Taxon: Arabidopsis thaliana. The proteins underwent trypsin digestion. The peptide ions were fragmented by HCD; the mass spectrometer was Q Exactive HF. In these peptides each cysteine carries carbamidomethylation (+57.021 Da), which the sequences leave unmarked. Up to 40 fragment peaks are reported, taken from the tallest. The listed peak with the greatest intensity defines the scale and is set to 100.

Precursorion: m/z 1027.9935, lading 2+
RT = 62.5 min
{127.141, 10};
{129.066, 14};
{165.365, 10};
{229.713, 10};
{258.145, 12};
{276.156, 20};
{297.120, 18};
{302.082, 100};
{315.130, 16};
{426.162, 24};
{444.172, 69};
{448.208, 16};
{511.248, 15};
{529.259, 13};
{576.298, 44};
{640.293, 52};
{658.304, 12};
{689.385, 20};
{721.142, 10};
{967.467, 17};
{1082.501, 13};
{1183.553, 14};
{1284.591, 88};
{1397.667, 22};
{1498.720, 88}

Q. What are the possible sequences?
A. EGQEITITTDYDIKGDEK, probability 99%

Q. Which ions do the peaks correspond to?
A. 258.145 (y2-H2O) | 276.156 (y2) | 297.120 (b3-H2O) | 315.130 (b3) | 426.162 (b4-H2O) | 444.172 (b4) | 448.208 (y4) | 576.298 (y5) | 640.293 (b6-H2O) | 658.304 (b6) | 689.385 (y6) | 967.467 (y8) | 1082.501 (y9) | 1183.553 (y10) | 1284.591 (y11) | 1397.667 (y12) | 1498.720 (y13)

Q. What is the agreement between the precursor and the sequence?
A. Computed m/z 1027.9919, giving +1.6 ppm error.

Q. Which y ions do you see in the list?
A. y2, y4, y5, y6, y8, y9, y10, y11, y12 and y13.

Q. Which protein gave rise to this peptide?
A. Pyruvate kinase (At5g63680, Q0WN17), residues 105 to 122; it is shared, with other genes numbering 1.